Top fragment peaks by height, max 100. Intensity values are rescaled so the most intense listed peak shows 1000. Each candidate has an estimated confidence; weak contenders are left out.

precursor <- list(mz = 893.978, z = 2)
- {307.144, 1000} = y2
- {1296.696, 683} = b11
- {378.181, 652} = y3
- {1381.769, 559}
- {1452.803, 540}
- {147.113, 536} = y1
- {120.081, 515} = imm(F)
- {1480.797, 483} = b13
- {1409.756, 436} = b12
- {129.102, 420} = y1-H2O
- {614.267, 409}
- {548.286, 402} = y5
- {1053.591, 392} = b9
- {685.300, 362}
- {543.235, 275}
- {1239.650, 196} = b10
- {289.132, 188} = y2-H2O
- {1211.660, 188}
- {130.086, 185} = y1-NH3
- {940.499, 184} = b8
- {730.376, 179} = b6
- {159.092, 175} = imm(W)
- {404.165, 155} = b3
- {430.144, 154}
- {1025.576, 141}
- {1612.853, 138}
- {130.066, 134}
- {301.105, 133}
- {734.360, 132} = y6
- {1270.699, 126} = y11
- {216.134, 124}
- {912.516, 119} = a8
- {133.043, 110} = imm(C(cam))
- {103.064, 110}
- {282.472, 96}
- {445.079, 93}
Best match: C(pyrocam)IFLGRPILWGLAC(cam)K (prob. 70%)

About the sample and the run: Sample species: Homo sapiens. Experimental condition: run type: fraction series; material: kidney cortex biopsy, pooled; fraction: gel slice 15. Protein cleavage by trypsin. Note that the instrument was Q Exactive HF.